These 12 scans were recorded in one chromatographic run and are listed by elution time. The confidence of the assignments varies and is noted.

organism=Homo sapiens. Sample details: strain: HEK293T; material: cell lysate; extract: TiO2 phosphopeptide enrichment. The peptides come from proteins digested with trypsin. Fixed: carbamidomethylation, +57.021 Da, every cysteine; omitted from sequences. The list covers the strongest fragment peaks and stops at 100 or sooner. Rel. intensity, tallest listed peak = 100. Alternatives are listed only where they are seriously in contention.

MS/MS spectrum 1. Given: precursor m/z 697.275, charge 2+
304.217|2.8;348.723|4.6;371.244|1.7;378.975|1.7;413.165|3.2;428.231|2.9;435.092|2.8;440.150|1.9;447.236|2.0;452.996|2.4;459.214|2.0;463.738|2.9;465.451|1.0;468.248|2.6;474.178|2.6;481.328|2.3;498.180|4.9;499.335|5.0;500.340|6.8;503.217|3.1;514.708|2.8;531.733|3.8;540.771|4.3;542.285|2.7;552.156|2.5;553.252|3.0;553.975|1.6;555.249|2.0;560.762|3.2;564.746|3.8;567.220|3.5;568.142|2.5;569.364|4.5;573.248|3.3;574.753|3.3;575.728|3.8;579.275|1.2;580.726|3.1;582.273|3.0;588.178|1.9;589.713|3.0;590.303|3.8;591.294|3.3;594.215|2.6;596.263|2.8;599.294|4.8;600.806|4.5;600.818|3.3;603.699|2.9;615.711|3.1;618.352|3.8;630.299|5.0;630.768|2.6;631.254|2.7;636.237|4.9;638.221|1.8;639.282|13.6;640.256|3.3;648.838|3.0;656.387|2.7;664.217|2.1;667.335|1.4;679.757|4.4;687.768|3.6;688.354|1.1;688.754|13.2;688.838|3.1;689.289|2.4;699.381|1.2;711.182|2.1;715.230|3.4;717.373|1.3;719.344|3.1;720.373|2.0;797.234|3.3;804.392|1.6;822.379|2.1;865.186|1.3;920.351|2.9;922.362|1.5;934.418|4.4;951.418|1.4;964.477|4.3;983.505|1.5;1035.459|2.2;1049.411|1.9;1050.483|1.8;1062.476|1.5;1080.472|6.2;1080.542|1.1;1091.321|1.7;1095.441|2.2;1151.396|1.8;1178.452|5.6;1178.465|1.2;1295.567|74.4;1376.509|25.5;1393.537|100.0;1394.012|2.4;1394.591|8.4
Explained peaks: 499.335 = y(4); 920.351 = y(7); 1049.411 = y(8); 1178.452 = y(9); 640.256 = y(10)^2; 474.178 = b(4); 1091.321 = b(9); 481.328 = y(4)-H2O; 822.379 = y(7)-H3PO4; 951.418 = y(8)-H3PO4; 1080.472 = y(9)-H3PO4; 580.726 = y(9)-H2O^2; 631.254 = y(10)-H2O^2; 711.182 = b(6)-NH3; 797.234 = b(7)-H3PO4; 615.711 = b(10)-NH3^2; 688.754 = precursor-NH3^2; 1393.537 = precursor
Candidates:
- NTEESS(ph)S(ph)PVRK [0.40]
- NTEES(ph)SS(ph)PVRK [0.40]
- NTEES(ph)S(ph)SPVRK [0.10]

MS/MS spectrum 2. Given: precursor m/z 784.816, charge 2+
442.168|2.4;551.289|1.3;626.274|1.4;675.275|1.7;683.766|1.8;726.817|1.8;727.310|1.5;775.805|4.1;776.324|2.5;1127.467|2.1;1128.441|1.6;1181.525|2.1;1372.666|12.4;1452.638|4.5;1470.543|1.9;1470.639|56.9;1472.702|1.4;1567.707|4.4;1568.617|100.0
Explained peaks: 442.168 = y(3); 683.766 = y(11)^2; 1127.467 = b(10); 1181.525 = y(10)-H2O; 551.289 = y(10)-H3PO4^2; 675.275 = b(7)-H3PO4; 775.805 = precursor-H2O^2; 1568.617 = precursor
Candidates:
- AMS(ph)TSQSPTRS(ph)QK [0.45]
- AMSTSQS(ph)PTRS(ph)QK [0.20]
- AMSTS(ph)QSPTRS(ph)QK [0.05]
- none of these [0.30]

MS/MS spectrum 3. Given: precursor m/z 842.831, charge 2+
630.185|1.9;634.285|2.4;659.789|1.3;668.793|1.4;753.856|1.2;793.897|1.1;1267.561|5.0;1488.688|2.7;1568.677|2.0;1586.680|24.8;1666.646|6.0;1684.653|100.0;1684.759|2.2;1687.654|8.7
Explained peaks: 1267.561 = y(11); 634.285 = y(11)^2; 630.185 = b(5); 668.793 = y(12)-H3PO4^2; 1684.653 = precursor
Candidates:
- SYS(ph)PDGKES(ph)PSDKK [0.40]
- SYS(ph)PDGKESPS(ph)DKK [0.15]
- none of these [0.45]

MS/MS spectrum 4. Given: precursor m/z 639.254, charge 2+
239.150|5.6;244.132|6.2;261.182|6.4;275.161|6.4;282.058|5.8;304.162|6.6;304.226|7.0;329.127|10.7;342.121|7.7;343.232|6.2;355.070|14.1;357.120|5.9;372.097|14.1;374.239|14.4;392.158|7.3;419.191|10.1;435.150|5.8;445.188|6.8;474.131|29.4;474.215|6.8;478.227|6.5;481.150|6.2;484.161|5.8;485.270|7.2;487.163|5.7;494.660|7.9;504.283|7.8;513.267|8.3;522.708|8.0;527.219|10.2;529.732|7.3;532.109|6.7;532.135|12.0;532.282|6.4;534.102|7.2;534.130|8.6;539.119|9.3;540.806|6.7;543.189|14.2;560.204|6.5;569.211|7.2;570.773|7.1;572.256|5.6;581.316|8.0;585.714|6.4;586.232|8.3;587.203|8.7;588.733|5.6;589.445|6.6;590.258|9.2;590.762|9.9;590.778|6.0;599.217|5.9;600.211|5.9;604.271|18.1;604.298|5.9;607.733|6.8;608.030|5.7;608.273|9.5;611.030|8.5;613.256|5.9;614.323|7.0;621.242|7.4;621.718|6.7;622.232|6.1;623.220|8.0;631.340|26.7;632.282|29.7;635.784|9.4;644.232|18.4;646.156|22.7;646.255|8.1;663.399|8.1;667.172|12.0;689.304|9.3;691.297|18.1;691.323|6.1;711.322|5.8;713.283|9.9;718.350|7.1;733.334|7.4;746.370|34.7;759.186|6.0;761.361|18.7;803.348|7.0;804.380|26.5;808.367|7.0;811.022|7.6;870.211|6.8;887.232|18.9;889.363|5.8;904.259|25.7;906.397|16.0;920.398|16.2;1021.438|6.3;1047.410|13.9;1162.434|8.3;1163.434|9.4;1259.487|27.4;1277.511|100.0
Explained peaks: 304.162 = y(2); 419.191 = y(3); 604.271 = y(5); 691.297 = y(6); 804.380 = y(7); 1047.410 = y(8); 588.733 = y(9)^2; 474.131 = b(3); 587.203 = b(4); 569.211 = b(4)-H2O; 590.258 = precursor-H3PO4^2; 1277.511 = precursor; 590.762 = precursor-H3PO4^2 isotope
Candidates:
- TEY(ph)LSNADER [0.90]

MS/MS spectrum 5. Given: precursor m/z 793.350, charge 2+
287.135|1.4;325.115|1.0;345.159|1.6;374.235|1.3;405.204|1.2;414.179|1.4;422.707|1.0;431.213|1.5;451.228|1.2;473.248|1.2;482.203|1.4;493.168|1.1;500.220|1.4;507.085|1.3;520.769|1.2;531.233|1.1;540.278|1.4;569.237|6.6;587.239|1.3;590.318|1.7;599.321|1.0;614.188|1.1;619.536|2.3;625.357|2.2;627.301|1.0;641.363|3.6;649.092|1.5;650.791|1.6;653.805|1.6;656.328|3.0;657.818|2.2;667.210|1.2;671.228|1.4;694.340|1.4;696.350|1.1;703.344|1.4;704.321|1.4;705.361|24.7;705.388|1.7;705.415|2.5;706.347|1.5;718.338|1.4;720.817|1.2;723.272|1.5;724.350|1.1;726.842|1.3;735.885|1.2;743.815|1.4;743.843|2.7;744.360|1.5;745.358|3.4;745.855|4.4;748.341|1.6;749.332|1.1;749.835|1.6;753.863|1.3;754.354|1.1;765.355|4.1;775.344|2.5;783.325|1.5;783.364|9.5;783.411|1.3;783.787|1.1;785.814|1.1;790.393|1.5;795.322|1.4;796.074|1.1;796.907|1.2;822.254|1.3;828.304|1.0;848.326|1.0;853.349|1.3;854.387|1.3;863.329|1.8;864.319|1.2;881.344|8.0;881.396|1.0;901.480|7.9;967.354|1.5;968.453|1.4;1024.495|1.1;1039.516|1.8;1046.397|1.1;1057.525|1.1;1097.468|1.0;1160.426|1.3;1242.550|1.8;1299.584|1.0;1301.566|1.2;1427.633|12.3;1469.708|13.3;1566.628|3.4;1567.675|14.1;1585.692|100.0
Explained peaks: 374.235 = y(3); 705.361 = y(6); 901.480 = y(8); 1242.550 = y(11); 1299.584 = y(12); 1427.633 = y(13); 749.835 = y(14)^2; 287.135 = b(3); 881.344 = b(9); 641.363 = y(6)-CH4SO; 1057.525 = y(10)-H3PO4; 587.239 = b(7)-H3PO4; 667.210 = b(7)-H2O; 783.364 = b(9)-H3PO4; 863.329 = b(9)-H2O; 864.319 = b(9)-NH3; 853.349 = a(9); 744.360 = precursor-H3PO4^2; 1585.692 = precursor
Candidates:
- SAQGSSS(ph)PVPSM(ox)VQK [0.55]
- SAQGSS(ph)SPVPSM(ox)VQK [0.30]
- SAQGS(ph)SSPVPSM(ox)VQK [0.10]

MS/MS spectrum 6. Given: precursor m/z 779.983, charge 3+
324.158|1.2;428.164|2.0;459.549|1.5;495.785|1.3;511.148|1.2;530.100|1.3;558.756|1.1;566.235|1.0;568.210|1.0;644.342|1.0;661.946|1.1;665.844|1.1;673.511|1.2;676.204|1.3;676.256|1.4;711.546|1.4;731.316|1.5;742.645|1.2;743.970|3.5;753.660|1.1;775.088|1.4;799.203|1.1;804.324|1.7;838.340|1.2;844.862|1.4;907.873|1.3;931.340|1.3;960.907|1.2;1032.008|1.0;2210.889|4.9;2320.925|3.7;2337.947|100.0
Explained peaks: 731.316 = y(6); 428.164 = b(3); 568.210 = b(9)^2; 804.324 = b(13)^2; 2337.947 = precursor
Candidates:
- LY(ph)AHVY(ph)GNGQSEKPDENEK [0.55]
- none of these [0.45]

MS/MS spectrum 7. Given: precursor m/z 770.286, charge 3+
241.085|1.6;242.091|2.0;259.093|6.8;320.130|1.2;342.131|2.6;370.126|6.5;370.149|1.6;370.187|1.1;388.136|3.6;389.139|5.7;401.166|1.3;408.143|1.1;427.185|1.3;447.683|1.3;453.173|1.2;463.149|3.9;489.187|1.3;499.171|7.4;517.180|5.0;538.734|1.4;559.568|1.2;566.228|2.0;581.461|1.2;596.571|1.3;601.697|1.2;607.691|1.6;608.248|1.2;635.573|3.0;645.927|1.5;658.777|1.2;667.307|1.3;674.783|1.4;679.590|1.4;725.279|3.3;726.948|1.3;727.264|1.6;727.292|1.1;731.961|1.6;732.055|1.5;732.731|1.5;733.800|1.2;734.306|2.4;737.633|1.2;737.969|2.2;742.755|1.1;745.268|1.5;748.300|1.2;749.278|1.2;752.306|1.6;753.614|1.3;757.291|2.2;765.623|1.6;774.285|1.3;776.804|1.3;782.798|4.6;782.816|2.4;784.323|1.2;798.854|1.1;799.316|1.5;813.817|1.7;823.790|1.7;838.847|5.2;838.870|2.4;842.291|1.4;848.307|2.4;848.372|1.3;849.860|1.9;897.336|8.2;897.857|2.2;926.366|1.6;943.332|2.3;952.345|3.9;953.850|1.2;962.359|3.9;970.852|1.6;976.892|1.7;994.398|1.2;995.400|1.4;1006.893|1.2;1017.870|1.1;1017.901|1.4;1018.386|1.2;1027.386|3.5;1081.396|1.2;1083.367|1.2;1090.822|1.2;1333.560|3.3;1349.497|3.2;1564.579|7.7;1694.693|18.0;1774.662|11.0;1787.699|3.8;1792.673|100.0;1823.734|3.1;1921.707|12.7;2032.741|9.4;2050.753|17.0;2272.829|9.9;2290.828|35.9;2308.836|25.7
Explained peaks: 757.291 = y(5); 447.683 = y(6)^2; 995.400 = y(7); 725.279 = y(11)^2; 1564.579 = y(12); 782.798 = y(12)^2; 848.307 = y(13)^2; 1792.673 = y(14); 1921.707 = y(15); 2050.753 = y(16); 259.093 = b(2); 388.136 = b(3); 517.180 = b(4); 745.268 = b(6); 370.149 = y(5)-H2O^2; 538.734 = y(8)-H2O^2; 733.800 = y(12)-H3PO4^2; 774.285 = y(12)-NH3^2; 799.316 = y(13)-H3PO4^2; 1694.693 = y(14)-H3PO4; 1774.662 = y(14)-H2O; 1823.734 = y(15)-H3PO4; 952.345 = y(15)-H2O^2; 2032.741 = y(16)-H2O; 976.892 = y(16)-H3PO4^2; 1081.396 = y(17)-H2O^2; 241.085 = b(2)-H2O; 370.126 = b(3)-H2O; 499.171 = b(4)-H2O; 727.264 = b(6)-H2O; 842.291 = b(7)-H2O; 943.332 = b(8)-H3PO4; 489.187 = a(4); 737.633 = precursor-H3PO4^3; 2308.836 = precursor; 737.969 = precursor-H3PO4^3 isotope
Candidates:
- EEEEPMDT(ph)SSVTHTEHY(ph)K [0.35]
- EEEEPMDTSS(ph)VTHTEHY(ph)K [0.20]
- EEEEPMDTS(ph)SVTHTEHY(ph)K [0.15]
- EEEEPMDTSSVT(ph)HTEHY(ph)K [0.10]
- none of these [0.20]

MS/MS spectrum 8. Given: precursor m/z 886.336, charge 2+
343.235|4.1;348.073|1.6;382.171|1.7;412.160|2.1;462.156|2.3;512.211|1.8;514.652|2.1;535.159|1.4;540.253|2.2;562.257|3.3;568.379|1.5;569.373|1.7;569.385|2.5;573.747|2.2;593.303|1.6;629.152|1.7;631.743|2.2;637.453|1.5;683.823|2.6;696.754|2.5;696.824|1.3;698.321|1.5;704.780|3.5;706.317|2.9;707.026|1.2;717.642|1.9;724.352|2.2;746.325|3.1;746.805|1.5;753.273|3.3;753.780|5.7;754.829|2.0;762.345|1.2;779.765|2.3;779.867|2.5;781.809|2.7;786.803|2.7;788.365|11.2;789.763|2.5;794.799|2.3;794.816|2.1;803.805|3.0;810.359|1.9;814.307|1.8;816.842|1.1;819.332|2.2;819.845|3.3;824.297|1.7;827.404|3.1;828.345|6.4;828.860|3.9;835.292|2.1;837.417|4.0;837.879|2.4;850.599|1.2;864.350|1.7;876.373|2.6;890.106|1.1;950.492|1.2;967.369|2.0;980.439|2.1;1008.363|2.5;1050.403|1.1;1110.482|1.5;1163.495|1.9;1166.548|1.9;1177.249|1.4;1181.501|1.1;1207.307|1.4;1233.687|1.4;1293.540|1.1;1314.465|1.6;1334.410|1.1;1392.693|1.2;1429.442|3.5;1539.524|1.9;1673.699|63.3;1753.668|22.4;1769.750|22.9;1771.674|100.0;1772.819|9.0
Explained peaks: 1429.442 = y(11); 343.235 = b(3); 568.379 = b(5); 753.273 = b(12)^2; 803.805 = b(13)^2; 824.297 = y(7)-H3PO4; 1539.524 = y(12)-H2O; 1163.495 = b(10)-H3PO4; 794.799 = b(13)-H2O^2; 1771.674 = precursor; 753.780 = b(12)^2 isotope
Candidates:
- LTKPKS(ph)DES(ph)DEDTF [0.75]
- LTKPKS(ph)DESDEDT(ph)F [0.15]
- none of these [0.10]

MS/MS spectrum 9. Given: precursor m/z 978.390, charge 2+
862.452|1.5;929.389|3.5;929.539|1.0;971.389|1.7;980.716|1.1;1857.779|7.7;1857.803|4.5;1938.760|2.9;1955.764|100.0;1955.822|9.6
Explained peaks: 862.452 = y(8); 929.389 = precursor-H3PO4^2; 1955.764 = precursor
Candidates:
- RSS(ph)DTS(ph)GNEASEIESVK [0.10]
- RS(ph)SDTS(ph)GNEASEIESVK [0.10]
- RS(ph)S(ph)DTSGNEASEIESVK [0.10]
- RSS(ph)DT(ph)SGNEASEIESVK [0.05]
- none of these [0.65]

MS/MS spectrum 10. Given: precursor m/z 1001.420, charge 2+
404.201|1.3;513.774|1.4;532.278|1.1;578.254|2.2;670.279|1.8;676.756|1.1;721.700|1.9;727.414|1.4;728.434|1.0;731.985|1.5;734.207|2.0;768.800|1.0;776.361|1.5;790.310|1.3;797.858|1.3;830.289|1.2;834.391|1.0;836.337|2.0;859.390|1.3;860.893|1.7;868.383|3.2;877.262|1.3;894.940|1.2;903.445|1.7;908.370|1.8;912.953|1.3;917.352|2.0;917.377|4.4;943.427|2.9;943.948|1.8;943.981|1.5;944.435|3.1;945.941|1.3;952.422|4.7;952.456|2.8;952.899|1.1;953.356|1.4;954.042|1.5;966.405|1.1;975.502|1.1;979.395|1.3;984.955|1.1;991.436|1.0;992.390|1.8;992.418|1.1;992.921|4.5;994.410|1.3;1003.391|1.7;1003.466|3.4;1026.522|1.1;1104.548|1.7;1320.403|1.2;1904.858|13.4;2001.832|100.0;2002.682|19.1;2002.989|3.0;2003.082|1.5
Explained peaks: 727.414 = y(6); 1026.522 = y(9); 513.774 = y(9)^2; 776.361 = y(14)^2; 917.377 = y(16)^2; 868.383 = y(16)-H3PO4^2; 908.370 = y(16)-H2O^2; 952.422 = precursor-H3PO4^2; 992.418 = precursor-H2O^2; 992.921 = precursor-NH3^2; 2001.832 = precursor
Candidates:
- APS(ph)DSSLGT(ph)PSDGRPELR [0.30]
- APS(ph)DSSLGTPS(ph)DGRPELR [0.10]
- APS(ph)DS(ph)SLGTPSDGRPELR [0.05]
- APS(ph)DSS(ph)LGTPSDGRPELR [0.05]
- none of these [0.50]

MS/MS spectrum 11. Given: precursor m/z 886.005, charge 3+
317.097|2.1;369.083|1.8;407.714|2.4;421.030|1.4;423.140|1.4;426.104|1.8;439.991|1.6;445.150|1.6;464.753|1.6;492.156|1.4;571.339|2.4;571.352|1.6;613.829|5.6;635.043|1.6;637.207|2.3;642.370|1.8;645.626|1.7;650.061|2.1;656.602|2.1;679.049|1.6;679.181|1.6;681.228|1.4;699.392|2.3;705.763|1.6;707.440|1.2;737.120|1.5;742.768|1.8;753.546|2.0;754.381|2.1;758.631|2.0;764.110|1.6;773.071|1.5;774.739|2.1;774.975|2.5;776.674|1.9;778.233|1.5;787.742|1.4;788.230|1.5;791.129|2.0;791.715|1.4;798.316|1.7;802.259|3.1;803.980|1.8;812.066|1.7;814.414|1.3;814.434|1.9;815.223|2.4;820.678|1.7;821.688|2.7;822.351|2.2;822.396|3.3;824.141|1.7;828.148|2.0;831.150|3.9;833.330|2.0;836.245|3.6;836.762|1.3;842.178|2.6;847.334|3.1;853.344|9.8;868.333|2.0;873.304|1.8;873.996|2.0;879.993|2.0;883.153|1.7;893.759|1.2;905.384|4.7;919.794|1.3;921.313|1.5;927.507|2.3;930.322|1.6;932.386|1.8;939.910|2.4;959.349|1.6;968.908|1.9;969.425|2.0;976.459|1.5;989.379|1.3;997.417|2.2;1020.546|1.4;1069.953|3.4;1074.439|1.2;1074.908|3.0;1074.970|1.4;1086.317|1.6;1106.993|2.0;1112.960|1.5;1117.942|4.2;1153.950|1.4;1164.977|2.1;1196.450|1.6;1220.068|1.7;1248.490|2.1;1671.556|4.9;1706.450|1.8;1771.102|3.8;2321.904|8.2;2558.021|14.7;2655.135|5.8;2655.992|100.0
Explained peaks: 571.339 = y(6); 642.370 = y(7); 699.392 = y(8); 814.414 = y(9); 407.714 = y(9)^2; 927.507 = y(10); 613.829 = y(13)^2; 905.384 = y(18)^2; 1117.942 = y(23)^2; 2321.904 = y(24); 1248.490 = y(26)^2; 939.910 = y(19)-H3PO4^2; 1196.450 = y(25)-NH3^2; 317.097 = b(3)-H2O; 853.344 = precursor-H3PO4^3; 879.993 = precursor-H2O^3; 2655.992 = precursor
Candidates:
- CSSSSGGGS(ph)S(ph)GDEDGLELDGAPGGGKR [0.65]
- CSSSS(ph)GGGSS(ph)GDEDGLELDGAPGGGKR [0.20]
- none of these [0.15]

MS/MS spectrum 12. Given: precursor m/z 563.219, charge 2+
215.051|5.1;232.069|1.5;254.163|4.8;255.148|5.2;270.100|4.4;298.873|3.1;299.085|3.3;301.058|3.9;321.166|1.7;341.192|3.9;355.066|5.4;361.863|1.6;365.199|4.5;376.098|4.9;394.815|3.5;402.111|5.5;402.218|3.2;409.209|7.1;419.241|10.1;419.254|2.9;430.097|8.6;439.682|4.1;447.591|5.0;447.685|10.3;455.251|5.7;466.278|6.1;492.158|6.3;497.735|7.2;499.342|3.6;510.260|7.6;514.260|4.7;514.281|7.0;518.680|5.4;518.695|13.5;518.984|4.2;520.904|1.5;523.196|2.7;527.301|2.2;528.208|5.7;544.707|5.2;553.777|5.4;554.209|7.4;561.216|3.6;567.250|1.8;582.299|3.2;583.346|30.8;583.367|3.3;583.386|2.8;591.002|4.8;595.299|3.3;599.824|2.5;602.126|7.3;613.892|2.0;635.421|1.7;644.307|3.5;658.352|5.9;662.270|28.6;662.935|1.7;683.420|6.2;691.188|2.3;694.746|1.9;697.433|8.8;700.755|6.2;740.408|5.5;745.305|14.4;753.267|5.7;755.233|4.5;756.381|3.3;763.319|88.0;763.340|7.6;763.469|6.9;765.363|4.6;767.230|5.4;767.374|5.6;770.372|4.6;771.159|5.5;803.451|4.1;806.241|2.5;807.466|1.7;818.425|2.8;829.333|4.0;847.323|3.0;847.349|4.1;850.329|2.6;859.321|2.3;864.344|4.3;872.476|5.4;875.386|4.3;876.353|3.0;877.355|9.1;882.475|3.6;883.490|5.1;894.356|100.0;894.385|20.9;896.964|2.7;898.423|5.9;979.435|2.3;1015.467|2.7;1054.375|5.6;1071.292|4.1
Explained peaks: 419.241 = y(3); 662.270 = y(4); 763.319 = y(5); 894.356 = y(6); 447.685 = y(6)^2; 254.163 = y(2)-H2O; 255.148 = y(2)-NH3; 402.218 = y(3)-NH3; 745.305 = y(5)-H2O; 876.353 = y(6)-H2O; 518.695 = y(7)-H2O^2; 554.209 = precursor-H2O^2
Candidates:
- ACMTY(ph)FPR [0.99]